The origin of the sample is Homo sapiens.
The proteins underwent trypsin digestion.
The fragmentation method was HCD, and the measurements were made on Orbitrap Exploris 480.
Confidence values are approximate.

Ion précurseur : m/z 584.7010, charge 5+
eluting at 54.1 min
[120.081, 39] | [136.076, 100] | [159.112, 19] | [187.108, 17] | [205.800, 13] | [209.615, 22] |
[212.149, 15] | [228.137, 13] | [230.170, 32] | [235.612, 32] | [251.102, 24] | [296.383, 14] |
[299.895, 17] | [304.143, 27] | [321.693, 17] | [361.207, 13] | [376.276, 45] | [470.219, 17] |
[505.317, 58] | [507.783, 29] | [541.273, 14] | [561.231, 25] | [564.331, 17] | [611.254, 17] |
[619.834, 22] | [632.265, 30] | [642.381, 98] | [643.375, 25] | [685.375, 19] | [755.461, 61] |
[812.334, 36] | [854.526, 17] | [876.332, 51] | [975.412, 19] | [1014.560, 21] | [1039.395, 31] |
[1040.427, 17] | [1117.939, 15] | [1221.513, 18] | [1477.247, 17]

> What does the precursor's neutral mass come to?
Neutral mass: 2918.469 Da; formula: (m/z − 1.00728) × 5.

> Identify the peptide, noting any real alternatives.
RM(+15.99)PC(+57.02)AEDYLSVVLNQLC(+57.02)VLHEK(+229.16)
Est. probability: 0.95

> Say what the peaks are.
imm(Y) 136.076 | y3 642.381 | y4 755.461 | y2 505.317 | b7 876.332 | y1 376.276 | b7-CH4SO 812.334 | tag ion 230.170 | b8 1039.395 | b5 632.265 | y6++ 507.783 | b2 304.143 | b4 561.231 | y8-NH3++ 619.834 | y6 1014.560 | internal SV-CO 159.112 | y9++ 685.375 | b10-H2O 1221.513 | internal SV 187.108 | y7++ 564.331 | y3++ 321.693 | y5 854.526 | b10-H2O++ 611.254

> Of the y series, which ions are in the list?
y1, y2, y3, y4, y5, y6, y7 and y9.